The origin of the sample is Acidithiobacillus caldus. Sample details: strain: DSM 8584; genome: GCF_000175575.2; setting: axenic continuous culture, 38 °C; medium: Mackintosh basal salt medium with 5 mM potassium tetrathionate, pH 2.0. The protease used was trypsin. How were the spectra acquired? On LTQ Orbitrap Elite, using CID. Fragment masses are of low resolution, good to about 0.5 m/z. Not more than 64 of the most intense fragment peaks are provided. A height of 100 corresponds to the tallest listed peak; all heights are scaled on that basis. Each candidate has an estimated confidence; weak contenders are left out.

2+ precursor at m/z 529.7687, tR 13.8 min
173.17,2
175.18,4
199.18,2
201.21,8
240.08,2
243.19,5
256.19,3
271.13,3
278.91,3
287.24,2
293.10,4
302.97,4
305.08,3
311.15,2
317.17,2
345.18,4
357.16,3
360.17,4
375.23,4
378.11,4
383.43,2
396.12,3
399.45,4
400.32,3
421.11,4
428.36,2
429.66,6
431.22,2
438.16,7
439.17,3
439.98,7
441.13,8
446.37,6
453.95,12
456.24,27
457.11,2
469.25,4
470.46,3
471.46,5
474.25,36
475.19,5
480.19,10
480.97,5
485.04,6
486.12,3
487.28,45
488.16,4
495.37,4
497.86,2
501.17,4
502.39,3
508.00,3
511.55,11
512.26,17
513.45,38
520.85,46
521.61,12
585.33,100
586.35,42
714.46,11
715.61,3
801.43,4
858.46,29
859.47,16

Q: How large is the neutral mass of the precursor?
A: Using (m/z − 1.00728) × 2, the mass is 1057.523 Da.

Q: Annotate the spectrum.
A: y_1 = 175.18 | y_3 = 360.17 | y_4 = 431.22 | y_6 = 585.33 | y_7 = 714.46 | y_8 = 801.43 | y_9 = 858.46 | y_10^2 = 480.19 | b_2 = 201.21 | b_4 = 345.18 | b_5 = 474.25 | b_5-H2O = 456.24 | a_2 = 173.17 | a_4 = 317.17 | parent-H2O^2 = 520.85 | b_5-H2O 13C = 457.11 | b_5 13C = 475.19 | y_6 13C = 586.35 | y_7 13C = 715.61 | y_9 13C = 859.47

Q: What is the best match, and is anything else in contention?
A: VTGSEPGANAR (prob. 0.99)